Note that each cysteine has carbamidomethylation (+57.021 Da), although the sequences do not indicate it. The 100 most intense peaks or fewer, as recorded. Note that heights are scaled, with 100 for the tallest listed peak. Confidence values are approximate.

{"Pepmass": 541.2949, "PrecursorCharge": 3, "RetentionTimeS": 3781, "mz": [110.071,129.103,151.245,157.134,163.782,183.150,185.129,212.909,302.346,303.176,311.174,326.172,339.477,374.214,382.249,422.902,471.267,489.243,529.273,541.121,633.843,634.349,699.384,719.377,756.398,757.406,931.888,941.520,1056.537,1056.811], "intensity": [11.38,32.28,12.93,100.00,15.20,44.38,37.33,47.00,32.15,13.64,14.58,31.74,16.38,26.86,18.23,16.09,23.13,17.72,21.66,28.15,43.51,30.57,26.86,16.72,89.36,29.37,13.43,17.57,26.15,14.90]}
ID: ALGNPIDGKGPIDAAGR
Estimated confidence: almost certain, 99%
PTMs: none
Elemental formula: C69H116N22O23
Theoretical neutral mass: 1620.8584 Da
Matched intensity: 61%
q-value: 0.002
Organism: Saccharomyces cerevisiae
Neutral mass: 1620.863 Da
Peptide ends: one end was not made by the enzyme
Stretches of unproven order: A1-L2, G3-N4, P5-I6, G8-K9, P11-I12, A15-R17
Identified fragments: 303.18 is y3, 374.21 is y4, 489.24 is y5, 699.38 is y7, 756.40 is y8, 941.52 is y10, 471.27 is y10^2, 1056.54 is y11, 633.84 is y13^2, 719.38 is y15^2, 185.13 is b2, 157.13 is a2, 326.17 is int. PID, 634.35 is y13^2 isotope, 757.41 is y8 isotope

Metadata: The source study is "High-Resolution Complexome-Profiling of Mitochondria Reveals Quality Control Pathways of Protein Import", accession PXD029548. Species sampled: Saccharomyces cerevisiae. Experimental condition: material: isolated mitochondria; extract: digitonin-solubilised protein complexes, blue native gel slice; fraction: gel slice 113. Digestion: trypsin. The instrument used was Orbitrap Exploris 480.